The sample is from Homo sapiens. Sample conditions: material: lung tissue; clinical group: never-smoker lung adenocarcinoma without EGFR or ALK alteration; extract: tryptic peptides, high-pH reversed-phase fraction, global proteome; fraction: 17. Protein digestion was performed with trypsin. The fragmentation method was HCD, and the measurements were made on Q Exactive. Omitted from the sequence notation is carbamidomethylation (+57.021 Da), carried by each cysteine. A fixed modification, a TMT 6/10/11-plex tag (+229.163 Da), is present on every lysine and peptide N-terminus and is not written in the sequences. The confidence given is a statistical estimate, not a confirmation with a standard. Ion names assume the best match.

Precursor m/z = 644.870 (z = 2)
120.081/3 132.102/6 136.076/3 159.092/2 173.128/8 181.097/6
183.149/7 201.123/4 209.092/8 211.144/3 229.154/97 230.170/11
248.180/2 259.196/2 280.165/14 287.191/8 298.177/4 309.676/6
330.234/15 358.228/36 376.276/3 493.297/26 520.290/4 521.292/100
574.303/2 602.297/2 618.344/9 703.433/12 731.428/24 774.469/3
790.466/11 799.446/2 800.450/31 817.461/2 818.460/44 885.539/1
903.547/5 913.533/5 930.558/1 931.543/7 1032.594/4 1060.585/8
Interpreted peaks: y1 = 132.102 | immonium Y = 136.076 | LS-CO internal = 173.128 | LS internal = 201.123 | y2-H2O = 211.144 | y2 = 229.154 | tag ion = 230.170 | a1 = 259.196 | PLS-H2O internal = 280.165 | b1 = 287.191 | PLS internal = 298.177 | a2 = 330.234 | b2 = 358.228 | a3 = 493.297 | b3 = 521.292 | b4 = 618.344 | a5 = 703.433 | b5 = 731.428 | a6 = 790.466 | b6-H2O = 800.450 | b6 = 818.460 | a7 = 903.547 | b7-H2O = 913.533 | b7 = 931.543 | a8 = 1032.594 | b8 = 1060.585
Suggested sequence: GAYPLSIEPI
Chance of being right: 99%
Chemical formula: C58[13C]4H98N11[15N]O17 | Monoisotopic mass: 1287.7277 Da | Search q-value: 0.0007 | Protein: Ceruloplasmin (CP, P00450) | Protein positions: 469-478 | Organism: Homo sapiens | Observed mass: 1287.725 Da | Residues whose order the peaks leave open: none